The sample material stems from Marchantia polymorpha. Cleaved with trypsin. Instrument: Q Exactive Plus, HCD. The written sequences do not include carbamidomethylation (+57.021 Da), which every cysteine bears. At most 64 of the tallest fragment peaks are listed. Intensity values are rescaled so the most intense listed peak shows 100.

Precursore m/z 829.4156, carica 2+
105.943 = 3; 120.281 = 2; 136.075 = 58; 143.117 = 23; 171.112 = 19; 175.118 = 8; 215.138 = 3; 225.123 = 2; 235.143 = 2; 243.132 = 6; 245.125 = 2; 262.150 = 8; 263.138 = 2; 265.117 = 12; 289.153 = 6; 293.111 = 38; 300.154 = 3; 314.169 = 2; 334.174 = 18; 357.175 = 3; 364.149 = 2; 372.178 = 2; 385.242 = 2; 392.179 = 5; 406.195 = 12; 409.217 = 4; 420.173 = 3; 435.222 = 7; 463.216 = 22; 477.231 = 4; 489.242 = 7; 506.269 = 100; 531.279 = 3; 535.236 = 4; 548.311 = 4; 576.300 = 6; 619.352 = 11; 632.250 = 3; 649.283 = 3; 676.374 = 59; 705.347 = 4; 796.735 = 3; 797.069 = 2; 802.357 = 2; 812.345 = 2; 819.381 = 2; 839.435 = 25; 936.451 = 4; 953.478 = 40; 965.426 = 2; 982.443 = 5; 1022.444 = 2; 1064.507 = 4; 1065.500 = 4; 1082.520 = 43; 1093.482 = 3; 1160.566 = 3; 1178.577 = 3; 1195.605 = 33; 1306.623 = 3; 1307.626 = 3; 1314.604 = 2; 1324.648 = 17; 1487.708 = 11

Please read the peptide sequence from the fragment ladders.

In neutral form, the 2+ precursor at m/z 829.4156 has a mass of 1656.817 Da.

y ions: C-terminus first, starting mass water plus a proton (19.018):
y1 175.118: +156.100 = R
y2 262.150: +87.032 = S
y3 409.217: +147.067 = F
y4 506.269: +97.052 = P
y5 619.352: +113.083 = L/I
y6 676.374: +57.022 = G
y7 839.435: +163.061 = Y
y8 953.478: +114.043 = N
y9 1082.520: +129.042 = E
y10 1195.605: +113.085 = L/I
y11 1324.648: +129.043 = E
y12 1487.708: +163.060 = Y
Subtracting the last y ion from MH+: 170.12 = a gap that could be A + V, or G + L/I

Here is the b series, read from the N-terminus and starting from a proton (1.007):
b2 171.112: +170.105 = a gap that could be A + V, or G + L/I
b3 334.174: +163.062 = Y
b4 463.216: +129.042 = E
b5 576.300: +113.084 = L/I
b6 705.347: +129.047 = E
b7 819.381: +114.034 = N
b8 982.443: +163.062 = Y

Together the steps give (170.105 Da)YELENYGLPFSR, with each open stretch written as its mass. Any L could be I.

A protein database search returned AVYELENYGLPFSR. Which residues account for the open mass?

- AV: calculated 170.106, observed 170.105
Its calculated mass is 1656.815 Da, and the precursor gives 1656.817.

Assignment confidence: 0.99
Ions assigned:
136.075  imm(Y)
143.117  a2
171.112  b2
175.118  y1
215.138  EL-CO internal
225.123  EL-H2O internal
235.143  VY-CO internal
243.132  EL internal
245.125  y2-NH3
262.150  y2
263.138  VY internal
265.117  YE-CO internal
293.111  YE internal
334.174  b3
357.175  LEN internal
392.179  VYE internal
406.195  YEL internal
409.217  y3
435.222  a4
463.216  b4
489.242  y4-NH3
506.269  y4
535.236  YELE internal
576.300  b5
619.352  y5
676.374  y6
705.347  b6
802.357  b7-NH3
819.381  b7
839.435  y7
936.451  y8-NH3
953.478  y8
965.426  b8-NH3
982.443  b8
1022.444  b9-NH3
1064.507  y9-H2O
1065.500  y9-NH3
1082.520  y9
1178.577  y10-NH3
1195.605  y10
1307.626  y11-NH3
1324.648  y11
1487.708  y12